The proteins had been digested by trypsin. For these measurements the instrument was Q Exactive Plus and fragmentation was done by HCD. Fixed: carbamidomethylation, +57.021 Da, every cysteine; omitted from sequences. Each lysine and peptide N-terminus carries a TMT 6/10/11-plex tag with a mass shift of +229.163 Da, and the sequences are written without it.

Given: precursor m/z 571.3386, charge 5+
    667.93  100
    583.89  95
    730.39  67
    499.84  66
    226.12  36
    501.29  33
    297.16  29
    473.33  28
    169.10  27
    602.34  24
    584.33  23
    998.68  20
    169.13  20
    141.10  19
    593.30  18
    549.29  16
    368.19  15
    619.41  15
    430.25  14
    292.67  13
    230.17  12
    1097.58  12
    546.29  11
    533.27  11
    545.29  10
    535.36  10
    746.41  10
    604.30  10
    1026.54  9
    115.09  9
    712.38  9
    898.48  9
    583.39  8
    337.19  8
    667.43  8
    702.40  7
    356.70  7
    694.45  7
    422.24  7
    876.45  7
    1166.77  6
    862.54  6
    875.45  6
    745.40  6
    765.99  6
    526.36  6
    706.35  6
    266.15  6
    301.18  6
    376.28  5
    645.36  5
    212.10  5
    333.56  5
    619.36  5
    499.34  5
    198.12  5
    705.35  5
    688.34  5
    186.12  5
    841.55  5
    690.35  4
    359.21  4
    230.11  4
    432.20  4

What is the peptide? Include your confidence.
EAATQPAQAPQPVPAPAPAKPK
ID confidence: 0.99
Alternatives: none

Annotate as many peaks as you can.
y1 at 376.28, y2 at 473.33, y5 at 998.68, y5^2 at 499.84, y5^3 at 333.56, y6^2 at 535.36, y7 at 1166.77, y7^2 at 583.89, y8^2 at 619.41, y9^2 at 667.93, y11^2 at 765.99, b1 at 359.21, b2 at 430.25, b3 at 501.29, b4 at 602.34, b5 at 730.39, b7 at 898.48, b8 at 1026.54, b9 at 1097.58, b4-H2O at 584.33, b5-H2O at 712.38, a5 at 702.40, int. PA-CO at 141.10, int. PA at 169.10, int. QP-CO at 198.12, int. TQ-H2O at 212.10, int. QP at 226.12, int. TQ at 230.11, int. PAP at 266.15, int. QPA at 297.16, int. PAPA at 337.19, int. PAQA at 368.19, int. PQPV at 422.24, int. PAK at 526.36, int. PAQAPQ at 593.30, int. PAPAK at 694.45, cleaved tag at 230.17

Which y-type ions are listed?
y1, y2, y5, y6, y7, y8, y9 and y11.

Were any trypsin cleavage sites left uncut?
None present.

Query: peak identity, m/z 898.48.
m/z 898.48 is labelled b7, which refers to the first 7 residues (EAATQPA), charge 1+.